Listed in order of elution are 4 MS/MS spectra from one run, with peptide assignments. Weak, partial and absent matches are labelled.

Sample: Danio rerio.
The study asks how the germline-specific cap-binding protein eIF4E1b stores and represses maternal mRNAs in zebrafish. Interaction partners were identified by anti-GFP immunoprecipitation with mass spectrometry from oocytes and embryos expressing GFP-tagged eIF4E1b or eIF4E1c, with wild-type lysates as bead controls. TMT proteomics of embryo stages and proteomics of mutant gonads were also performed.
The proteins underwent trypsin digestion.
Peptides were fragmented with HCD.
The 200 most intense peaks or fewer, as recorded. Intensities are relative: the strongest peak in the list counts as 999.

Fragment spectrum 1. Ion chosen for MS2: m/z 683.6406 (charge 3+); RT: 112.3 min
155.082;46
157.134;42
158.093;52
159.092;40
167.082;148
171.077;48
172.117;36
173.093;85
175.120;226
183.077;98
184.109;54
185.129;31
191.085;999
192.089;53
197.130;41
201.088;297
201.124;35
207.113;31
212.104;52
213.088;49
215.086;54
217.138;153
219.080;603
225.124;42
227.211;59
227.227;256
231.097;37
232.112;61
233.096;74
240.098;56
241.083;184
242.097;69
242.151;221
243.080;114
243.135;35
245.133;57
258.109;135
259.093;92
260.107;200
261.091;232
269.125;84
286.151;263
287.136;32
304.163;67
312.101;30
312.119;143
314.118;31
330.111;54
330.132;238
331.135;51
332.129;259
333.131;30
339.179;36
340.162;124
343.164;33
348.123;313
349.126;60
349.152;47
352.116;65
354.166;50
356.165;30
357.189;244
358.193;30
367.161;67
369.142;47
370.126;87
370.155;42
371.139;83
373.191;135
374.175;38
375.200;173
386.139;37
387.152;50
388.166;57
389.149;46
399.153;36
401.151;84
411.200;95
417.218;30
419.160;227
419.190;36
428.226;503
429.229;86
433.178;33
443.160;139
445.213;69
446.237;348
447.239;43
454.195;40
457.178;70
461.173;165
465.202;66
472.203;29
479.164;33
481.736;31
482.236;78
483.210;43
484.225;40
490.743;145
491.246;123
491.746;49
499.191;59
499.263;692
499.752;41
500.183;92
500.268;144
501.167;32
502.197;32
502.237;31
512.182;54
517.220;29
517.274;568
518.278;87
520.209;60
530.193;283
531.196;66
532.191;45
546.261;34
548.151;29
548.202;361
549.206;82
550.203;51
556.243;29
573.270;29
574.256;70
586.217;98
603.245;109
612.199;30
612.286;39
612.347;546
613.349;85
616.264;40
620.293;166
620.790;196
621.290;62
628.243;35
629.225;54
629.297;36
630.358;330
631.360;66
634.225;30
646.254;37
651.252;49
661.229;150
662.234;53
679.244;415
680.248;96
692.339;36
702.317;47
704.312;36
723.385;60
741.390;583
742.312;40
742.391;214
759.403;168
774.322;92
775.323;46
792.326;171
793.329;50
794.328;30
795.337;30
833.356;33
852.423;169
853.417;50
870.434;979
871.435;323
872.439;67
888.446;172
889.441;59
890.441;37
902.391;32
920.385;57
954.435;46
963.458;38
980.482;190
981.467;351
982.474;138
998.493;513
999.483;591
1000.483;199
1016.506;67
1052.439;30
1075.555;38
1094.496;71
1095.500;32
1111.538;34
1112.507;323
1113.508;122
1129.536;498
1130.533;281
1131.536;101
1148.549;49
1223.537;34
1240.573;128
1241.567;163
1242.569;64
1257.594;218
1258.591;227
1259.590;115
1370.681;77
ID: not identified

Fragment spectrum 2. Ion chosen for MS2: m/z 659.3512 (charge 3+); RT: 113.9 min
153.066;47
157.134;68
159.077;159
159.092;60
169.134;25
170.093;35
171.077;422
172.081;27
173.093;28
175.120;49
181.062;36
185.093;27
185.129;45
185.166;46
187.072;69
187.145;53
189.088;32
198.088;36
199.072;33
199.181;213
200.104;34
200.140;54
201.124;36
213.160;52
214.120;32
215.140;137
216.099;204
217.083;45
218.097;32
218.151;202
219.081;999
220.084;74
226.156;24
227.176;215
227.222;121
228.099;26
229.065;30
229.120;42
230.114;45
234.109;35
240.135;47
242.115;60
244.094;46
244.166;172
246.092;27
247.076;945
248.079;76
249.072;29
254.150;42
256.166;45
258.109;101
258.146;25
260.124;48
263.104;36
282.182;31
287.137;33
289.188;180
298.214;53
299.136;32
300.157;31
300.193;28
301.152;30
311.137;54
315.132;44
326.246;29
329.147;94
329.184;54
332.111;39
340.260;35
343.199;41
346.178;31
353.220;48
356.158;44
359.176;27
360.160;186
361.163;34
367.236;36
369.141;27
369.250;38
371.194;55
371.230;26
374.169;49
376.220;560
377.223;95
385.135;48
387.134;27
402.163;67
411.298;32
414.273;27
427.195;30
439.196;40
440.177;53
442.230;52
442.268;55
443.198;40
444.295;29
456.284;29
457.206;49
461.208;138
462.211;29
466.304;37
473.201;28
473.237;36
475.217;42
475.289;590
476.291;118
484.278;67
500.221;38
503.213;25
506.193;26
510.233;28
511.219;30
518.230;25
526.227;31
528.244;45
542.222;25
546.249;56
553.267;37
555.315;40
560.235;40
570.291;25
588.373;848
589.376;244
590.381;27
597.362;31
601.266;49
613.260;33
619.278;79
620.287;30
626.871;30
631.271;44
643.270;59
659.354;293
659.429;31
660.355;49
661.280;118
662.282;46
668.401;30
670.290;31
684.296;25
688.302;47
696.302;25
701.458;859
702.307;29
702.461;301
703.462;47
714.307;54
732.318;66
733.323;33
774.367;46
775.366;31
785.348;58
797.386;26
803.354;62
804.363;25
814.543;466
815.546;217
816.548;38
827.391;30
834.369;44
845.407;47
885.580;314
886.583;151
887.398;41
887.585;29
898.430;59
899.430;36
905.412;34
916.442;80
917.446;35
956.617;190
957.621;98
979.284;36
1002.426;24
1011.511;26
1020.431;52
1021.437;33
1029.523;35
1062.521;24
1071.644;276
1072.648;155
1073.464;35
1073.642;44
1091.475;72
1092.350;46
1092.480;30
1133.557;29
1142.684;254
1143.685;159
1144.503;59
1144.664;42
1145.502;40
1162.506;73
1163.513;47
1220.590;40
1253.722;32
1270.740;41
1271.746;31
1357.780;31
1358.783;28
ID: N(+0.98)MITGTSQADAALLIVSAAK (prob. 0.99)
Error: +1.1 ppm | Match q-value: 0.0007
Peak annotations: 219.081 is a2+; 247.076 is b2+; 701.458 is y7+; 588.373 is y6+; 475.289 is y5+; 376.220 is y4+; 814.543 is y8+; 171.077 is internal-TS-H2O; 885.580 is y9+; 702.461 is y7+ isotope; 659.354 is precursor+++; 1071.644 is y11+; 1142.684 is y12+; 589.376 is y6+ isotope; 815.546 is y8+ isotope; 227.176 is internal-LL; 199.181 is internal-LL-CO; 216.099 is internal-SQ; 218.151 is y2+; 956.617 is y10+; 360.160 is b3+; 289.188 is y3+; 159.077 is internal-TG; 1143.685 is y12+ isotope; 1072.648 is y11+ isotope; 886.583 is y9+ isotope; 461.208 is b4+; 215.140 is internal-IT; 476.291 is y5+ isotope; 258.109 is internal-ADA; 957.621 is y10+ isotope; 377.223 is y4+ isotope; 329.147 is internal-ADAA; 619.278 is b6+; 248.079 is b2+ isotope; 220.084 is a2+ isotope; 1162.506 is b12+; 1091.475 is b11+; 187.072 is internal-AD; 157.134 is internal-AL-CO; 402.163 is internal-SQAD; 242.115 is internal-TGT-H2O; 1144.503 is b12-H2O+; 371.194 is internal-DAAL; 329.184 is internal-VSAA; 200.140 is y2-H2O+; 298.214 is internal-ALL; 187.145 is internal-IT-CO; 213.160 is internal-IV; 1020.431 is b10+; 601.266 is b6-H2O+; 374.169 is internal-GTSQ; 260.124 is internal-TGT; 703.462 is y7+ 2nd isotope; 240.135 is internal-VSA-H2O; 1163.513 is b12+ isotope; 688.302 is b7-H2O+; 185.166 is internal-IV-CO; 256.166 is internal-AAL; 230.114 is internal-SAA; 185.129 is internal-AL; 834.369 is b8+; 1073.642 is y11+ 2nd isotope; 315.132 is internal-QAD; 887.398 is b9-H2O+; 1270.740 is y13+; 1145.502 is b12-H2O+ isotope; 443.198 is b4-H2O+; 816.548 is y8+ 2nd isotope; 369.250 is internal-AALL; 500.221 is b5-H2O+; 198.088 is internal-SQ-H2O; 201.124 is y2-NH3+; 1073.464 is b11-H2O+; 340.260 is internal-LLI; 905.412 is b9+; 361.163 is b3+ isotope; 200.104 is internal-QA; 1021.437 is b10+ isotope; 287.137 is internal-SQA; 411.298 is internal-ALLI; 189.088 is internal-TS; 1253.722 is y13-NH3+; 282.182 is internal-IVS-H2O; 1357.780 is y14+; 1271.746 is y13+ isotope; 346.178 is internal-MIT; 229.065 is b2-H2O+; 620.287 is b6+ isotope; 1092.480 is b11+ isotope; 626.871 is y13-H2O++; 462.211 is b4+ isotope; 887.585 is y9+ 2nd isotope; 326.246 is internal-LIV; 300.193 is internal-IVS; 1358.783 is y14+ isotope; 590.381 is y6+ 2nd isotope; 172.081 is internal-TS-H2O isotope; 371.230 is internal-IVSA; 518.230 is b5+; 258.146 is internal-VSA; 1002.426 is b10-H2O+

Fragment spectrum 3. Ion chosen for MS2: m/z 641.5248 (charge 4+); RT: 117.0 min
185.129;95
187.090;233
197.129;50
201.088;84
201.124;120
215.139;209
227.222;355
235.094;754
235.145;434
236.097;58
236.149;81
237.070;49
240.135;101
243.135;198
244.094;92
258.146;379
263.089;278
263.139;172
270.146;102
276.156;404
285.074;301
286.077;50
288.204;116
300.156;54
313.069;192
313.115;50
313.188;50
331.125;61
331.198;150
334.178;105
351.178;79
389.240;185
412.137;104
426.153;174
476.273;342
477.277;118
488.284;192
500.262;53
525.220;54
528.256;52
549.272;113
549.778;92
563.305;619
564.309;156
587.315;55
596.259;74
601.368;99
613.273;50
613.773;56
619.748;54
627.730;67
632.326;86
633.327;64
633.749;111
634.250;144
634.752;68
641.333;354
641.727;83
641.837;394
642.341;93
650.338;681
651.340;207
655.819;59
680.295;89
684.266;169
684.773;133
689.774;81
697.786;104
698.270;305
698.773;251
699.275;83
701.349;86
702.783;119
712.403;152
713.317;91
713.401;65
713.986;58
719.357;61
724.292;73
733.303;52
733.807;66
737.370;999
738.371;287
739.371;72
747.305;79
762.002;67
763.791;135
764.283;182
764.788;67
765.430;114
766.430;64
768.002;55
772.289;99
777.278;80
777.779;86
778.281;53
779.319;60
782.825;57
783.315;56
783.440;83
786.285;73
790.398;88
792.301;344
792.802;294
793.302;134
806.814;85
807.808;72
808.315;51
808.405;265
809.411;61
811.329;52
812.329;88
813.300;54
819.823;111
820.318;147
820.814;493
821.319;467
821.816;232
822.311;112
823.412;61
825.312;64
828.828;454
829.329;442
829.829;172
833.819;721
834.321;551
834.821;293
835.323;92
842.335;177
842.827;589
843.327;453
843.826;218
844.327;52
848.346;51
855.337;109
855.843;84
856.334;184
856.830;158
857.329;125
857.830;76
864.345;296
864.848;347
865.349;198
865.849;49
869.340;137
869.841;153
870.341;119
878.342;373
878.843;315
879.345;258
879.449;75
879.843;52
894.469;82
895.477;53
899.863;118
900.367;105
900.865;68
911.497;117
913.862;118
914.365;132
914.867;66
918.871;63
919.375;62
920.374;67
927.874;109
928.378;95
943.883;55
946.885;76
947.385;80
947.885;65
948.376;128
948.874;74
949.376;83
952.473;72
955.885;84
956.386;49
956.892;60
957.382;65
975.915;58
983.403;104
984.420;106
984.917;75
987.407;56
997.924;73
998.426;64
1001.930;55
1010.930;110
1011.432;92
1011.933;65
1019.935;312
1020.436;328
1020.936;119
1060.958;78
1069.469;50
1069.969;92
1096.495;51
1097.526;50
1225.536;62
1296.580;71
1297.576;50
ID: LC(+45.99)YVALDFEQEMGTAASSSSLEK with a calcium ion in place of two protons (+37.947 Da) (unlocalised) (prob. 0.40); or none of these (prob. 0.60)
Peak annotations: 737.370 is y7+; 235.094 is a2+; 650.338 is y6+; 563.305 is y5+; 276.156 is y2+; 258.146 is y2-H2O+; 476.273 is y4+; 1020.436 is y19++ isotope; 1019.935 is y19++; 738.371 is y7+ isotope; 263.089 is b2+; 808.405 is y8+; 651.340 is y6+ isotope; 389.240 is y3+; 426.153 is b3+; 564.309 is y5+ isotope; 1020.936 is y19++ 2nd isotope; 477.277 is y4+ isotope; 1010.930 is y19-H2O++; 927.874 is y17++; 984.420 is y18++; 334.178 is internal-YVA; 412.137 is internal-C[+45.9877]YV; 928.378 is y17++ isotope; 1069.969 is y20++ isotope; 1011.432 is y19-H2O++ isotope; 790.398 is y8-H2O+; 632.326 is y6-H2O+; 1060.958 is y20-NH3++; 879.449 is y9+; 984.917 is y18++ isotope; 596.259 is b5+; 739.371 is y7+ 2nd isotope; 1011.933 is y19-H2O++ 2nd isotope; 633.327 is y6-H2O+ isotope; 918.871 is y17-H2O++; 919.375 is y17-H2O++ isotope; 719.357 is y7-H2O+; 809.411 is y8+ isotope; 236.097 is a2+ isotope; 525.220 is b4+; 1069.469 is y20++

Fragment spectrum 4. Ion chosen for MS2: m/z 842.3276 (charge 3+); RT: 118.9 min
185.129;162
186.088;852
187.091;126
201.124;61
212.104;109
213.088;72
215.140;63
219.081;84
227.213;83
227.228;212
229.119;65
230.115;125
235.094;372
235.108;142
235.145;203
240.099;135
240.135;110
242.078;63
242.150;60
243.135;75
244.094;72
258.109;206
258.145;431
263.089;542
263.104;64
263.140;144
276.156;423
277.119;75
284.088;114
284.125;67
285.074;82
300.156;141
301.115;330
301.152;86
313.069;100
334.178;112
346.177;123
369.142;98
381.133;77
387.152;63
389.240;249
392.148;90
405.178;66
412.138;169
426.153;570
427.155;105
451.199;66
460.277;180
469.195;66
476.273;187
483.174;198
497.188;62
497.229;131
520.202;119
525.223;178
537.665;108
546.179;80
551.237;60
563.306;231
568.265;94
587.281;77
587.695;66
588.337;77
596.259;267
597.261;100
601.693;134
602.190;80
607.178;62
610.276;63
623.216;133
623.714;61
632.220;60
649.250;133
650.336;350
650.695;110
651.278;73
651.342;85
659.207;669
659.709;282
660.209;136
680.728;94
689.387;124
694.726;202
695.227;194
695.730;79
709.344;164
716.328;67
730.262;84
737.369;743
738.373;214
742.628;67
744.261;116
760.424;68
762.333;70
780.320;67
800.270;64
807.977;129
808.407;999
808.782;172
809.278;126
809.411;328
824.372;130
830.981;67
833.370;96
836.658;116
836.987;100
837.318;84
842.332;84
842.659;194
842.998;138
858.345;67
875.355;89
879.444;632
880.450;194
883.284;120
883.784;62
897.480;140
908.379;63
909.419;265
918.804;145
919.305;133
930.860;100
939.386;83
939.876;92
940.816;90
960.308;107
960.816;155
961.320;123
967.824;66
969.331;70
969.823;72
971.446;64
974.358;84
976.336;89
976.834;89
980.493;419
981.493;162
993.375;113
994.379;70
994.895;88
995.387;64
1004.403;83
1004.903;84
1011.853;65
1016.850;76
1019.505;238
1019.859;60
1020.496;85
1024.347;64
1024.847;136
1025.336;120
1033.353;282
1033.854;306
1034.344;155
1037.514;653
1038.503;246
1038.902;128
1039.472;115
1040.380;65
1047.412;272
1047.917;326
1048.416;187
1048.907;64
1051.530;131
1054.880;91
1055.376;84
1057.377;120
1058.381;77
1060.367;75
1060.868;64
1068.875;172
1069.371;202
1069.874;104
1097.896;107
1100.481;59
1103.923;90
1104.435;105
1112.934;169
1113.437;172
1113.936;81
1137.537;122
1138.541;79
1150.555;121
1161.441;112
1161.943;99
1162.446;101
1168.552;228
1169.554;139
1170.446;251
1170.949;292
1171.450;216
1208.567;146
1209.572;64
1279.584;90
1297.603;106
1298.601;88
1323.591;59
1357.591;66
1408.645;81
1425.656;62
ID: NADMSEEMQQDAVEC(+45.99)ATQALEK with a calcium ion in place of two protons (+37.947 Da); the site is not settled (prob. 0.40); or none of these (prob. 0.60)
Peak annotations: 186.088 is b2+; 258.145 is y2-H2O+; 276.156 is y2+; 301.115 is b3+; 1047.917 is y18++ isotope; 1170.949 is y20++ isotope; 1047.412 is y18++; 909.419 is y8+; 1170.446 is y20++; 389.240 is y3+; 1171.450 is y20++ 2nd isotope; 842.659 is precursor+++ isotope; 1048.416 is y18++ 2nd isotope; 460.277 is y4+; 1113.437 is y19++ isotope; 1112.934 is y19++; 1208.567 is y11+; 300.156 is internal-AVE; 842.998 is precursor+++ 2nd isotope; 1038.902 is y18-NH3++; 187.091 is b2+ isotope; 689.387 is y6+; 1137.537 is y10+; 836.658 is precursor-NH3+++; 284.088 is b3-NH3+; 1161.441 is y20-H2O++; 1162.446 is y20-H2O++ 2nd isotope; 930.860 is y16-NH3++; 836.987 is precursor-NH3+++ isotope; 1161.943 is y20-H2O++ isotope; 1103.923 is y19-H2O++; 994.895 is y17-H2O++; 301.152 is internal-ATQ; 837.318 is precursor-NH3+++ 2nd isotope; 842.332 is precursor+++; 1113.936 is y19++ 2nd isotope; 1138.541 is y10+ isotope; 588.337 is y5+; 760.424 is y7+; 1209.572 is y11+ isotope; 1323.591 is y12+